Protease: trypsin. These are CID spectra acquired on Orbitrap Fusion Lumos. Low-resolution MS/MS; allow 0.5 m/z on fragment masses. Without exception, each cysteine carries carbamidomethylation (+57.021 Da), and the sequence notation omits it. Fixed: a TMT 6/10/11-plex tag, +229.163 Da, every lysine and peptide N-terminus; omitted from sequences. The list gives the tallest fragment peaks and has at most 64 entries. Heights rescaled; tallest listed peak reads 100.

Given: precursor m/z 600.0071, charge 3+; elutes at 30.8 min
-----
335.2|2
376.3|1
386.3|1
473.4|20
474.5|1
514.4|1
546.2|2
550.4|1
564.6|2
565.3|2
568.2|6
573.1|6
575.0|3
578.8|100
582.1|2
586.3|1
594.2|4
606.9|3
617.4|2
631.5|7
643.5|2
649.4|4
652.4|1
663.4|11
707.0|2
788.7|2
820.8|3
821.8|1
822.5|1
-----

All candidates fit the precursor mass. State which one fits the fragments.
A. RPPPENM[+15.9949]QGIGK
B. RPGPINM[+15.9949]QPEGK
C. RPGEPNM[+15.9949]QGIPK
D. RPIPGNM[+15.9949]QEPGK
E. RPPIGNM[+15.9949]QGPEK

C: RPGEPNM[+15.9949]QGIPK. Count the b and y ions that match: 4 for A, 3 for B, 11 for C, 3 for D and 3 for E.

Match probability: 99%
Fragment matches: 473.4 y2 +PK, 643.5 y4 +GI, 606.9 b9(2+), 663.4 b10(2+) +I, 649.4 y10-18(2+), 594.2 p-18(3+), 474.5 y2 iso1